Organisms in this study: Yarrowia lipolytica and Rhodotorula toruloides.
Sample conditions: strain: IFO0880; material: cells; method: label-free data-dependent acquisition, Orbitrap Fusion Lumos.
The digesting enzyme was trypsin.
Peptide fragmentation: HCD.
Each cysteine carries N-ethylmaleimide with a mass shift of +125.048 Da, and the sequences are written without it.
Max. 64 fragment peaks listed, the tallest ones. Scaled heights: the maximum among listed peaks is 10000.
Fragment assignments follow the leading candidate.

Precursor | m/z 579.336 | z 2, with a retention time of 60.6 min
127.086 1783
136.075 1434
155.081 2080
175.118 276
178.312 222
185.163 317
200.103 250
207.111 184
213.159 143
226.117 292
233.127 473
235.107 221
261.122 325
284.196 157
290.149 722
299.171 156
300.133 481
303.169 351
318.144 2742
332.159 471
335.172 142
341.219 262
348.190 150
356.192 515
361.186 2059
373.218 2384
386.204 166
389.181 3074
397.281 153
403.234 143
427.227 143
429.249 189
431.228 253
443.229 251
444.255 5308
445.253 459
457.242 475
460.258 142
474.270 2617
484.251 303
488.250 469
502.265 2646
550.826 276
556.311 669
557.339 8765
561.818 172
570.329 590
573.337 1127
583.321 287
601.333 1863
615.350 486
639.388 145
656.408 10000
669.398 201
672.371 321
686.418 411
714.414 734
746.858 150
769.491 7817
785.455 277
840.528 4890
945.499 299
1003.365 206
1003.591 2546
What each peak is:
y1 175.12
y3 373.22
y4 444.26
y5 557.34
y6 656.41
y7 769.49
y8 840.53
y9 1003.59
y10++ 550.83
b2 155.08
b3 318.14
b4 389.18
b5 502.27
b6 601.33
b7 714.41
b8 785.46
y3-NH3 356.19
y4-NH3 427.23
b3-H2O 300.13
b5-H2O 484.25
b6-H2O 583.32
a2 127.09
a3 290.15
a4 361.19
a5 474.27
a6 573.34
a7 686.42
p-H2O++ 570.33
internal LV-CO 185.16
internal YA-CO 207.11
internal LV 213.16
internal PY-CO 233.13
internal YA 235.11
internal PY 261.12
internal ALV 284.20
internal PYA 332.16
internal YAL 348.19
internal ALVL 397.28
imm Y 136.08
Plausible peptides:
  GPYALVLAPTR: 99%
PTMs: none; Chemical formula: C54H88N14O14; Monoisotopic mass: 1156.6604 Da; Backbone bonds with an ion: 9 of 10; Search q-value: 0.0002; Precursor neutral mass: 1156.657 Da